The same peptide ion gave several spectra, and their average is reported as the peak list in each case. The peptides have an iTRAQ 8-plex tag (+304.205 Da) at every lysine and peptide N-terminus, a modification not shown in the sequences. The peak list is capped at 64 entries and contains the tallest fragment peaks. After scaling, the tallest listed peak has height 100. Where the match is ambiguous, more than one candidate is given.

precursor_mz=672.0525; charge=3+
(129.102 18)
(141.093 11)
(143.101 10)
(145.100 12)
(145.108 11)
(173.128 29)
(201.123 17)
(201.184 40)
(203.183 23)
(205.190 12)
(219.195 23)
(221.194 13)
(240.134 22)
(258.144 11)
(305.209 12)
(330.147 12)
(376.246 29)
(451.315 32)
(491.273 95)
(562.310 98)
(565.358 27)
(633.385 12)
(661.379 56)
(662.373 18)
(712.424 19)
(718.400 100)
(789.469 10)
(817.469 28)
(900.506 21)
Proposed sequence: ADAVGVTVDGLFNK
Chance of being right: 0.99
Modifications: only the fixed ones | Elemental formula: C76[13C]14H148N22[15N]2O27 | Calculated monoisotopic mass: 2013.1356 Da | Explained intensity: 78% | Organism: Arabidopsis thaliana
Annotated peaks: 451.315 y1 | 565.358 y2 | 712.424 y3 | 376.246 b1 | 491.273 b2 | 562.310 b3 | 661.379 b4 | 718.400 b5 | 817.469 b6 | 900.506 b7-18 | 633.385 a4 | 789.469 a6 | 173.128 internal VT-28 | 201.123 internal VT | 240.134 internal GVT-18 | 258.144 internal GVT | 305.209 intact tag | 662.373 b4 isotope

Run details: The biological source of the sample is Arabidopsis thaliana. MS2 fragmentation method: HCD.